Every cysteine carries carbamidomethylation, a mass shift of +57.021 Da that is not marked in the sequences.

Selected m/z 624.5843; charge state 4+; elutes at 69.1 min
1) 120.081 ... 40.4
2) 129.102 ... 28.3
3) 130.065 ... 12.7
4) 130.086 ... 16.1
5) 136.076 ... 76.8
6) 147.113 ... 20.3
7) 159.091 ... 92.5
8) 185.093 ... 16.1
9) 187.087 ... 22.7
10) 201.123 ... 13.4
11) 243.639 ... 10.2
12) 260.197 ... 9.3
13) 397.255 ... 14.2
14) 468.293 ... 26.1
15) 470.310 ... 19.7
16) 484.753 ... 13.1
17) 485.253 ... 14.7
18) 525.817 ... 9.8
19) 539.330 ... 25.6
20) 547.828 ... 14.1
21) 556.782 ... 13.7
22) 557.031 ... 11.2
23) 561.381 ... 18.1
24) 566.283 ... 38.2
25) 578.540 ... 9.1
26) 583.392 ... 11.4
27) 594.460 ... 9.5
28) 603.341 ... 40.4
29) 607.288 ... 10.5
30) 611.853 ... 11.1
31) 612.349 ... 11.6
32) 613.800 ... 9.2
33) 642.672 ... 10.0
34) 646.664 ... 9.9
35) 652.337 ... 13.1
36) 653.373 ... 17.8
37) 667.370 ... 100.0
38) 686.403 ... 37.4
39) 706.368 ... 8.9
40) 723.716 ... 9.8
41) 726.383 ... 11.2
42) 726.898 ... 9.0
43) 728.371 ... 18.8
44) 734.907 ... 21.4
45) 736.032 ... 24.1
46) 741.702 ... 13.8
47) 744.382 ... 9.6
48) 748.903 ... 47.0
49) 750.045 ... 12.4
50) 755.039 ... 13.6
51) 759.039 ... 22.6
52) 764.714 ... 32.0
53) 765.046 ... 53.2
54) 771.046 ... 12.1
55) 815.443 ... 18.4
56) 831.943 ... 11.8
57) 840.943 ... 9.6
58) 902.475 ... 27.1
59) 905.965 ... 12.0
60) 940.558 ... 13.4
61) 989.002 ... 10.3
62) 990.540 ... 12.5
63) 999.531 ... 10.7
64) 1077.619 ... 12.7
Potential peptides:
1. IRSLLTANAHQQYPSEFAAHLK (prob. 99%)
Precursor mass error: +0.0 ppm; Share of listed intensity explained: 48%; Protein's organism: Trichoplusia ni; Neutral mass: 2494.308 Da; Order taken from the database: I1-L4, T6-A9
Interpreted peaks:
- 120.08: F immonium
- 129.10: y1-H2O
- 130.09: y1-NH3
- 136.08: Y immonium
- 147.11: y1
- 185.09: internal PS
- 201.12: internal SL
- 260.20: y2
- 397.26: y3
- 468.29: y4
- 470.31: b4
- 539.33: y5
- 583.39: b5
- 603.34: b11^2+
- 667.37: b12^2+
- 686.40: y6
- 748.90: b13^2+
- 815.44: y7
- 831.94: b15-H2O^2+
- 840.94: b15^2+
- 902.48: y8
- 940.56: b9
- 999.53: y9
- 1077.62: b10

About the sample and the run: The origin of the sample is Trichoplusia ni. Experimental condition: strain: High Five cells; material: purified recombinant human UBR4/KCMF1/CALM1 complex with copurified insect proteins; extract: HisTrap affinity and size-exclusion purification. Enzymatic digestion was performed using trypsin. MS/MS on Orbitrap Exploris 480, fragmentation by HCD.